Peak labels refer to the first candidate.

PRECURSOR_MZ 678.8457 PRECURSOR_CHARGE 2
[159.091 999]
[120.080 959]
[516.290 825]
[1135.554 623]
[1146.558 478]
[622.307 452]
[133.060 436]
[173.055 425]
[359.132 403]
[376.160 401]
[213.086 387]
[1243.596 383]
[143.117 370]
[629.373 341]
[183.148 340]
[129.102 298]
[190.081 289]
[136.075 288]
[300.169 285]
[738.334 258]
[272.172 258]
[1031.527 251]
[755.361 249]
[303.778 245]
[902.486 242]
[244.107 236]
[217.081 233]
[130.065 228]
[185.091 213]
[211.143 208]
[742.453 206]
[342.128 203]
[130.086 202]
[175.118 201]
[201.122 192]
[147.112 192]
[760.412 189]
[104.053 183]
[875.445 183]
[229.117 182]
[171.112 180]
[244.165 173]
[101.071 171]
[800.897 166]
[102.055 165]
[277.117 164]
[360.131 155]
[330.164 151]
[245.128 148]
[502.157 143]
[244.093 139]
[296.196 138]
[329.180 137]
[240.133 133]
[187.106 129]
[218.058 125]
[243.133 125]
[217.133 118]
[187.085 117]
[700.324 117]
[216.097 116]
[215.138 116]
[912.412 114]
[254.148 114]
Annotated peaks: 133.06 -> y1, 190.08 -> y2, 376.16 -> y3, 1243.60 -> y11, 229.12 -> b2, 755.36 -> b7, 173.06 -> y2-NH3, 359.13 -> y3-NH3, 738.33 -> b7-NH3, 201.12 -> a2, 329.18 -> a3, 101.07 -> Q immonium, 159.09 -> W immonium
Likeliest peptide: IDQVNNAIIWGN
Probability: 99%
PTMs: none; Monoisotopic mass: 1355.6834 Da; Precursor error: -4.8 ppm; Share of listed intensity explained: 27%; Bond coverage: 6 of 11; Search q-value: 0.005; Observed mass: 1355.677 Da; Specificity: one end was not made by the enzyme

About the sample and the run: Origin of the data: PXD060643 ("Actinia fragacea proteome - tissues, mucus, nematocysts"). The sample was sourced from Actinia fragacea. Proteins were cut into peptides with trypsin. Fragmentation: HCD; instrument: Q Exactive HF.